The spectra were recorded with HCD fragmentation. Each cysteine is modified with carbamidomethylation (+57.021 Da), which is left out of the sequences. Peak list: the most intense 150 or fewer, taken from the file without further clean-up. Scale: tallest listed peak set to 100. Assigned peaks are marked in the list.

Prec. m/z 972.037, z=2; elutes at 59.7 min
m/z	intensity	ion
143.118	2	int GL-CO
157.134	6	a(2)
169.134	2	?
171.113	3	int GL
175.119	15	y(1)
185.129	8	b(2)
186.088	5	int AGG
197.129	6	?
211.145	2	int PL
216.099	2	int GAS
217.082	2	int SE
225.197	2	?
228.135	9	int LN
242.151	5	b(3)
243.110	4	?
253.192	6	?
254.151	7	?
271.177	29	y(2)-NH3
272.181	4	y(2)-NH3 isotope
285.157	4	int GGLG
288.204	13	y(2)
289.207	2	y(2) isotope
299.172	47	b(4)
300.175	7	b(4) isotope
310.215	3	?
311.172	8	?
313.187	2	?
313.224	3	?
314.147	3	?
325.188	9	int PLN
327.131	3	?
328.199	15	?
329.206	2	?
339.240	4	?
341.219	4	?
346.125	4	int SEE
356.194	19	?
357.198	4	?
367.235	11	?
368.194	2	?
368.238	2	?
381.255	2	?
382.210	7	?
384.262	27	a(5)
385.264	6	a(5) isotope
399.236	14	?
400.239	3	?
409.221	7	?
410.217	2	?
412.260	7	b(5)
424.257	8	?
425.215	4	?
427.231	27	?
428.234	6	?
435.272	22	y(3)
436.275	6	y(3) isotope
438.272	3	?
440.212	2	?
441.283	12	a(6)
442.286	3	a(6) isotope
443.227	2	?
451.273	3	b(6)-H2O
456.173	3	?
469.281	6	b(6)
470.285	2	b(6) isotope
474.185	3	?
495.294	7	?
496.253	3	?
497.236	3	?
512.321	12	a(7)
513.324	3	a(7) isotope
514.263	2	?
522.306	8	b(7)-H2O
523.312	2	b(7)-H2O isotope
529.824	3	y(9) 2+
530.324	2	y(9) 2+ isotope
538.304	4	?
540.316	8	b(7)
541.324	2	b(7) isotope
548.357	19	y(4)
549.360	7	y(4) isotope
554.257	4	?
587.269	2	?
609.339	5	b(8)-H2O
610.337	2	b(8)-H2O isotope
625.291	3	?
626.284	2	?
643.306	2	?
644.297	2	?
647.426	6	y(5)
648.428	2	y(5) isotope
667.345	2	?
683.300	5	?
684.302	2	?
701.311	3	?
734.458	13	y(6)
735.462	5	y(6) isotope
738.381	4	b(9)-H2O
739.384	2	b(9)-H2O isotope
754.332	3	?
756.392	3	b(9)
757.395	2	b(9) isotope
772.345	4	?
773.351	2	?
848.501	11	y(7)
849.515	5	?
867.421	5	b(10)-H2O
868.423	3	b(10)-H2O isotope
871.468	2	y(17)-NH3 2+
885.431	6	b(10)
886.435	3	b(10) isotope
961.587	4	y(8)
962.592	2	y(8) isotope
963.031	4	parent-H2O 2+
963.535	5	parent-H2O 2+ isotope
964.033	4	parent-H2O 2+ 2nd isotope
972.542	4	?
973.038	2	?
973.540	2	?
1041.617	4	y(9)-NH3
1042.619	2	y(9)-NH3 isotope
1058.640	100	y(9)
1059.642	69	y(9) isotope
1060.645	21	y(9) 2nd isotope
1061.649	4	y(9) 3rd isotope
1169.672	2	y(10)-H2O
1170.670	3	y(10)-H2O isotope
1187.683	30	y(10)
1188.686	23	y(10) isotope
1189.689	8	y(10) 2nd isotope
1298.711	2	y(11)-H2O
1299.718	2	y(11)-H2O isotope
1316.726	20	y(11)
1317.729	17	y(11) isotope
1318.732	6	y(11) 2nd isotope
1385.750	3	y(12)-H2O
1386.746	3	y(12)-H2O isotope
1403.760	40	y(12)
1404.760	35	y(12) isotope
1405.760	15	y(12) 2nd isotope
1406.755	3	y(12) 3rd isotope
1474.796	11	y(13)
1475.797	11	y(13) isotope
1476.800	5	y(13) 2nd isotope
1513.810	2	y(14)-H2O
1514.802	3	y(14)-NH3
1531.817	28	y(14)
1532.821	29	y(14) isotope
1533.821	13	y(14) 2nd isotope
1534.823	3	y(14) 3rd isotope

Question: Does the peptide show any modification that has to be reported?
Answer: No, none to report.

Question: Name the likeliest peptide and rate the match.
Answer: IAGGLGASEEPLNSVLFLR
Confidence in the match: high

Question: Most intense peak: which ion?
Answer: The peak at m/z 1058.640 is y(9): the last 9 residues (PLNSVLFLR), charge 1+.

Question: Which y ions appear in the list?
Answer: y1, y2, y3, y4, y5, y6, y7, y8, y9, y10, y11, y12, y13 and y14.

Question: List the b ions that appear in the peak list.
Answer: b2, b3, b4, b5, b6, b7, b9 and b10.